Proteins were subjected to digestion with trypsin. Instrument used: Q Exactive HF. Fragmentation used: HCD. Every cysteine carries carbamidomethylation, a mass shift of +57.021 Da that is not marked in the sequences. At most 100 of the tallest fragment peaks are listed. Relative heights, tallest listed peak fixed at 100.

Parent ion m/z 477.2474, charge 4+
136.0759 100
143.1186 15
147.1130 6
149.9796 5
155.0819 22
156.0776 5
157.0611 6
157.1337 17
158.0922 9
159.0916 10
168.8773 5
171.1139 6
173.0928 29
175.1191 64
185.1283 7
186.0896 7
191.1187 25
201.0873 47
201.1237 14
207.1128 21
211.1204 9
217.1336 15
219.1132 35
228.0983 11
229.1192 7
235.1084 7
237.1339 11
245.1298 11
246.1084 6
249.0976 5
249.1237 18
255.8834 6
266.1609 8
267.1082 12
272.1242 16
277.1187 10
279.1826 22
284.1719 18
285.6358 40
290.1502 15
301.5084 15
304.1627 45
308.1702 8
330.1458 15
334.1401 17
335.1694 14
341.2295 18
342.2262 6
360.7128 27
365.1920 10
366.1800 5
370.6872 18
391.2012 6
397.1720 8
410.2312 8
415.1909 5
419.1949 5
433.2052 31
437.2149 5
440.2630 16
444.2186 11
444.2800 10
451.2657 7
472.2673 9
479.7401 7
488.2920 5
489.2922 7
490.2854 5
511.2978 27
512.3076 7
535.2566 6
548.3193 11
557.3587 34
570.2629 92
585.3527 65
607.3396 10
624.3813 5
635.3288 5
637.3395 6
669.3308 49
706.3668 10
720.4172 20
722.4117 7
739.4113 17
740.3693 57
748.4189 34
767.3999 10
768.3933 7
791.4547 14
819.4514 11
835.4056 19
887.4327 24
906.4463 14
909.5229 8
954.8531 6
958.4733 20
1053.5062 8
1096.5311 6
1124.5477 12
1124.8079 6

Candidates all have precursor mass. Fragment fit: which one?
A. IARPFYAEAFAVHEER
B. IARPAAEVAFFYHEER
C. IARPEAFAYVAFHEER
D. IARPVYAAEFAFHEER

Result: A, IARPFYAEAFAVHEER. Compare the matched b and y ions: 19 for A, 8 for B, 9 for C and 7 for D.

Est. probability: 99%
What each peak is:
imm(Y) 136.0759
internal AV-CO 143.1186
a2 157.1337
y1-NH3 158.0922
internal AV 171.1139
internal AE-CO 173.0928
y1 175.1191
b2 185.1283
internal AF-CO 191.1187
internal AE 201.0873
internal YA-CO 207.1128
internal PF-CO 217.1336
internal AF 219.1132
internal YA 235.1084
internal VH 237.1339
internal PF 245.1298
internal HE-H2O 249.0976
internal HE 267.1082
internal AEA 272.1242
y4-NH3^2+ 277.1187
b5-H2O^2+ 284.1719
y4^2+ 285.6358
internal AFA 290.1502
y2 304.1627
internal AVH 308.1702
y5^2+ 335.1694
b3 341.2295
internal VHE 366.1800
y6^2+ 370.6872
b7^2+ 410.2312
y3-H2O 415.1909
internal AEAF 419.1949
y3 433.2052
internal AVHE 437.2149
y7^2+ 444.2186
internal ARPF 472.2673
y8^2+ 479.7401
y9-H2O^2+ 535.2566
a5 557.3587
y4 570.2629
b5 585.3527
y5 669.3308
a6 720.4172
y6 740.3693
b6 748.4189
a7 791.4547
b7 819.4514
y7 887.4327
y8 958.4733